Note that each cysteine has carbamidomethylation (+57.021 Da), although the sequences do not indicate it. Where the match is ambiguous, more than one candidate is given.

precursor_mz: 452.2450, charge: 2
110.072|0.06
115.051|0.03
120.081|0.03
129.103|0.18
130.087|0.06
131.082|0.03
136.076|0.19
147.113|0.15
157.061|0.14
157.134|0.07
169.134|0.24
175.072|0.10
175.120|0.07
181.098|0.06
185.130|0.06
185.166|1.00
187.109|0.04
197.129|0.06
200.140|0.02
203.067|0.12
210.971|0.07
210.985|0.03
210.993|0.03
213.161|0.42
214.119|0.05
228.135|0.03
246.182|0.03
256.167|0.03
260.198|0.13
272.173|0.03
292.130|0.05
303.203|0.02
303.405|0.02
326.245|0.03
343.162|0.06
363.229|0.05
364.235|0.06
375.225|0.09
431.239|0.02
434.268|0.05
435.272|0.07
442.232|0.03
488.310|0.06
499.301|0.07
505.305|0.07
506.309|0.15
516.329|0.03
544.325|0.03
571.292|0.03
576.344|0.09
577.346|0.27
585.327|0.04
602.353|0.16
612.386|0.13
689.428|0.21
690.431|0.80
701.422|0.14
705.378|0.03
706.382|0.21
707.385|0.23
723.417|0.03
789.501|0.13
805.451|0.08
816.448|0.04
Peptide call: SDVNIDLK
ID confidence: 99%
Modifications: none
Calculated monoisotopic mass: 902.4709 Da
Mass error: +5.0 ppm
Share of listed intensity explained: 18%
Bonds covered: 7 of 7
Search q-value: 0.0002
Source protein: Voltage-dependent anion-selective channel (porin, Q94920)
Residues: 126-133
Taxon: Drosophila melanogaster
Measured neutral mass: 902.475 Da
Marked peaks: y1-18 129.103, y1-17 130.087, y1 147.113, a2 175.072, b2 203.067, y2 260.198, y3 375.225, y4 488.310, y5-17 585.327, y5 602.353, y6 701.422, y7 816.448

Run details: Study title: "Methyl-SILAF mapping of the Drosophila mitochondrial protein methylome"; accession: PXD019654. Taxon: Drosophila melanogaster. For digestion, trypsin was used. Fragmentation used: HCD.